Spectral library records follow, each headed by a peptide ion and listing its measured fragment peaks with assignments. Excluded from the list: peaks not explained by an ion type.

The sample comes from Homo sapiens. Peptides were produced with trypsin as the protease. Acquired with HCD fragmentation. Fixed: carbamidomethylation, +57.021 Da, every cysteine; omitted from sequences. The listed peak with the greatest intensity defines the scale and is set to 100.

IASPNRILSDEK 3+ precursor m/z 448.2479
- m/z:102.055, rel:24, ion:E immonium
- m/z:129.102, rel:90, ion:y1-18
- m/z:130.086, rel:49, ion:y1-17
- m/z:147.112, rel:75, ion:y1
- m/z:157.133, rel:64, ion:a2
- m/z:185.128, rel:48, ion:b2
- m/z:199.180, rel:48, ion:internal-IL-28
- m/z:217.081, rel:34, ion:internal-DE-28
- m/z:227.174, rel:13, ion:internal-IL
- m/z:245.076, rel:35, ion:internal-DE
- m/z:258.144, rel:75, ion:y2-18
- m/z:276.155, rel:62, ion:y2
- m/z:478.211, rel:18, ion:y4
- m/z:536.293, rel:45, ion:y9(2+)
- m/z:579.808, rel:100, ion:y10(2+)
- m/z:606.321, rel:21, ion:y11-18(2+)
- m/z:615.326, rel:78, ion:y11(2+)
P(correct): 99%

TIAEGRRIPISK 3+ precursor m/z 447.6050
- m/z:129.102, rel:23, ion:y1-18
- m/z:130.086, rel:13, ion:y1-17
- m/z:147.113, rel:14, ion:y1
- m/z:187.144, rel:75, ion:a2
- m/z:215.139, rel:8, ion:b2
- m/z:216.134, rel:4, ion:y2-18
- m/z:234.144, rel:6, ion:y2
- m/z:413.923, rel:3, ion:y11(3+)
- m/z:441.600, rel:5, ion:precursor-18(3+)
- m/z:463.797, rel:8, ion:y8(2+)
- m/z:528.319, rel:5, ion:y9(2+)
- m/z:540.338, rel:11, ion:y5-17
- m/z:554.336, rel:5, ion:b10(2+)
- m/z:554.833, rel:18, ion:y10-18(2+)
- m/z:555.327, rel:20, ion:y10-17(2+)
- m/z:563.837, rel:100, ion:y10(2+)
- m/z:588.848, rel:5, ion:b11-18(2+)
- m/z:597.852, rel:11, ion:b11(2+)
- m/z:611.870, rel:4, ion:y11-17(2+)
- m/z:620.380, rel:21, ion:y11(2+)
P(correct): 99%

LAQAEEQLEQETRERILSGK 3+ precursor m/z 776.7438
- m/z:101.071, rel:27, ion:Q immonium
- m/z:129.102, rel:17, ion:y1-18
- m/z:147.113, rel:16, ion:y1
- m/z:157.133, rel:29, ion:a2
- m/z:185.128, rel:25, ion:b2
- m/z:200.103, rel:13, ion:internal-AQ
- m/z:313.186, rel:22, ion:b3
- m/z:658.870, rel:8, ion:y11(2+)
- m/z:715.369, rel:12, ion:y18(3+)
- m/z:723.391, rel:9, ion:y12(2+)
- m/z:779.928, rel:18, ion:y13(2+)
- m/z:843.959, rel:18, ion:y14(2+)
- m/z:908.481, rel:32, ion:y15(2+)
- m/z:973.001, rel:54, ion:y16(2+)
- m/z:1000.008, rel:9, ion:y17-17(2+)
- m/z:1008.521, rel:100, ion:y17(2+)
- m/z:1063.544, rel:10, ion:y18-18(2+)
- m/z:1064.040, rel:28, ion:y18-17(2+)
- m/z:1072.549, rel:44, ion:y18(2+)
- m/z:1108.068, rel:27, ion:y19(2+)
P(correct): 99%

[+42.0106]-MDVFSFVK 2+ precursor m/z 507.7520
- m/z:104.053, rel:75, ion:M immonium
- m/z:120.081, rel:58, ion:F immonium
- m/z:129.102, rel:16, ion:y1-18
- m/z:146.063, rel:89, ion:a1
- m/z:147.113, rel:39, ion:y1
- m/z:174.058, rel:100, ion:b1
- m/z:235.108, rel:18, ion:internal-FS
- m/z:246.181, rel:21, ion:y2
- m/z:289.085, rel:25, ion:b2
- m/z:364.165, rel:32, ion:internal-FSF-18
- m/z:382.174, rel:14, ion:internal-FSF
- m/z:388.153, rel:15, ion:b3
- m/z:393.249, rel:14, ion:y3
- m/z:480.282, rel:19, ion:y4
- m/z:627.349, rel:86, ion:y5
- m/z:726.418, rel:23, ion:y6
- m/z:841.441, rel:62, ion:y7
P(correct): 99%

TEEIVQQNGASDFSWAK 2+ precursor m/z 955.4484
- m/z:129.102, rel:10, ion:y1-18
- m/z:147.113, rel:11, ion:y1
- m/z:203.102, rel:17, ion:a2
- m/z:215.139, rel:6, ion:internal-EI-28
- m/z:218.150, rel:15, ion:y2
- m/z:228.134, rel:8, ion:internal-VQ
- m/z:231.097, rel:49, ion:b2
- m/z:243.134, rel:10, ion:internal-EI
- m/z:257.124, rel:7, ion:internal-QQ
- m/z:259.092, rel:9, ion:internal-EE
- m/z:342.129, rel:7, ion:b3-18
- m/z:360.140, rel:100, ion:b3
- m/z:372.176, rel:7, ion:internal-EEI
- m/z:404.229, rel:12, ion:y3
- m/z:445.229, rel:16, ion:a4
- m/z:455.213, rel:9, ion:b4-18
- m/z:473.223, rel:34, ion:b4
- m/z:491.261, rel:15, ion:y4
- m/z:544.294, rel:5, ion:a5
- m/z:554.282, rel:8, ion:b5-18
- m/z:572.292, rel:12, ion:b5
- m/z:638.329, rel:19, ion:y5
- m/z:660.802, rel:5, ion:y12-18(2+)
- m/z:753.354, rel:9, ion:y6
- m/z:840.388, rel:19, ion:y7
- m/z:968.446, rel:30, ion:y9
- m/z:1065.459, rel:5, ion:y10-17
- m/z:1082.489, rel:30, ion:y10
- m/z:1193.522, rel:22, ion:y11-17
- m/z:1210.545, rel:21, ion:y11
- m/z:1320.585, rel:5, ion:y12-18
- m/z:1321.579, rel:24, ion:y12-17
- m/z:1338.608, rel:29, ion:y12
- m/z:1420.641, rel:5, ion:y13-17
- m/z:1437.669, rel:33, ion:y13
P(correct): 99%